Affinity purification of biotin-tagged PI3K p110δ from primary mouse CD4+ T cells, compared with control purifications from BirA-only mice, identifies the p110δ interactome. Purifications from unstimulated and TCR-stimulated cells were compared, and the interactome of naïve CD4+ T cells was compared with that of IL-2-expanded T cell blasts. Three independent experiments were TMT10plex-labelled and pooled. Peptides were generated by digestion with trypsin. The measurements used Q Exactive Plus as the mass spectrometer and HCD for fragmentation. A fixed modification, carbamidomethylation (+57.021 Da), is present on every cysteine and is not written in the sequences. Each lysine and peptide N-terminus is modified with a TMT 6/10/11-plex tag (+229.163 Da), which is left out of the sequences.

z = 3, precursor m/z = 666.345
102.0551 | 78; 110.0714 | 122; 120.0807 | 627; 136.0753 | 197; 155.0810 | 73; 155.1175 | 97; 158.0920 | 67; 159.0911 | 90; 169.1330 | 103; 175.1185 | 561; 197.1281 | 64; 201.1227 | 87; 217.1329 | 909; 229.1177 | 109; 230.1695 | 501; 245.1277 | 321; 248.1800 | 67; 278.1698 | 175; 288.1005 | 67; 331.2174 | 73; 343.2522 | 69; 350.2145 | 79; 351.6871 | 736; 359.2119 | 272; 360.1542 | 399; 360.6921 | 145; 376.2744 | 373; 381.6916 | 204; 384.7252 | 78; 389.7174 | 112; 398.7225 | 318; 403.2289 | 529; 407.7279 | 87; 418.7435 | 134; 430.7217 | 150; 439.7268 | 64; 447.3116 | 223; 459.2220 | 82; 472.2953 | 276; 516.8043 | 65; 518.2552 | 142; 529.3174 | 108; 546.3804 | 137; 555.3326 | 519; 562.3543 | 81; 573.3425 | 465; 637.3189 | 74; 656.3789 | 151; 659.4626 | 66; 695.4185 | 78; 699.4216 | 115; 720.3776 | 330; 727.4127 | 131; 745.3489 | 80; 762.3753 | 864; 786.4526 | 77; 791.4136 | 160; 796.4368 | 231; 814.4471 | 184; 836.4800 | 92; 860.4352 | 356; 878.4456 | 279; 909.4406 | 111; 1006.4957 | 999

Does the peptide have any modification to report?
Yes. Mods: oxidation on M4.

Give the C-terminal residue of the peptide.
R, that is, arginine.

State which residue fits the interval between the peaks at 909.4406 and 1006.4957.
The difference is 97.0551, which corresponds to proline (P), residue mass 97.0528.

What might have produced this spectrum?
{"ELTM(+15.99)ASLPFPFDVER": "99%"}

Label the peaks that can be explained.
immonium E	102.0551
immonium F	120.0807
y1-NH3	158.0920
y1	175.1185
internal SL	201.1227
internal PF-CO	217.1329
internal VE	229.1177
intact tag	230.1695
internal PF	245.1277
a1	331.2174
b1	359.2119
internal PFD	360.1542
y6²⁺	381.6916
y3	403.2289
internal PFDV	459.2220
b2	472.2953
y4	518.2552
b3-H2O	555.3326
b3	573.3425
b4-CH4SO	656.3789
b4	720.3776
b5-CH4SO	727.4127
y6-NH3	745.3489
y6	762.3753
b5	791.4136
b6-CH4SO	814.4471
b6-H2O	860.4352
b6	878.4456
y7	909.4406
y8	1006.4957

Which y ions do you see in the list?
y1, y3, y4, y6, y7 and y8.